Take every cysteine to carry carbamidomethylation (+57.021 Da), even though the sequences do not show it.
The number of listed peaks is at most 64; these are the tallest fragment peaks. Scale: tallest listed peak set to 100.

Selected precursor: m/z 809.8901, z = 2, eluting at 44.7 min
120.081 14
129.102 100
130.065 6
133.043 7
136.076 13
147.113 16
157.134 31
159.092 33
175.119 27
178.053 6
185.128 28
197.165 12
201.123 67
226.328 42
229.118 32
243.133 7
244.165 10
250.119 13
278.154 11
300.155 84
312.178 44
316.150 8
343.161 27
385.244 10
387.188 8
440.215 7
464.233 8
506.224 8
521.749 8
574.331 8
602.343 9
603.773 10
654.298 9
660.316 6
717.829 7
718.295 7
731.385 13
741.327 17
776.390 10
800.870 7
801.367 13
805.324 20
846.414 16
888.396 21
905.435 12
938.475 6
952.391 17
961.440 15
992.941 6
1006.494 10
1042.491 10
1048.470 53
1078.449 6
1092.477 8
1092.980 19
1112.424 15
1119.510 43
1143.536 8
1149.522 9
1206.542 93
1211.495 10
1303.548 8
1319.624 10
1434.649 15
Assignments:
- y1 +K, 147.11
- y2 +P, 244.17
- y5 +MAR, 602.34
- y6 +E, 731.39
- y7 +D, 846.41
- y8 +D, 961.44
- y9 +S, 1048.47
- y10 +A, 1119.51
- y11 +S, 1206.54
- y11^2+, 603.77
- y12 +I, 1319.62
- y12^2+, 660.32
- y13 +D, 1434.65
- y13^2+, 717.83
- b2 +AL, 185.13
- b3 +D, 300.16
- b9, 888.40
- y1-18, 129.10
- a2, 157.13
- int(IS), 201.12
- int(LD), 229.12
- int(DIS), 316.15
- int(DISA), 387.19
Peptide: ALDISASDDEMARPK
Assignment confidence: confident
Mods: none
Source protein: Acylamino-acid-releasing enzyme (Apeh, P13676)
Protein's organism: Rattus norvegicus

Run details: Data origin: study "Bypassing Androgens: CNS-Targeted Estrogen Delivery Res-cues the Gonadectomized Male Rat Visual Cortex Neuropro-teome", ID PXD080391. Sample: Rattus norvegicus. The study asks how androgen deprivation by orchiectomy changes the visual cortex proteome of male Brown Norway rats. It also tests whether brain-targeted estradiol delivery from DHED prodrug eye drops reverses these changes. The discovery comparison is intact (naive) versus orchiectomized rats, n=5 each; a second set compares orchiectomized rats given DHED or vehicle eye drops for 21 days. The sample: strain: Brown Norway; material: visual cortex. The proteins had been digested by trypsin. The instrument used was Orbitrap Exploris 480.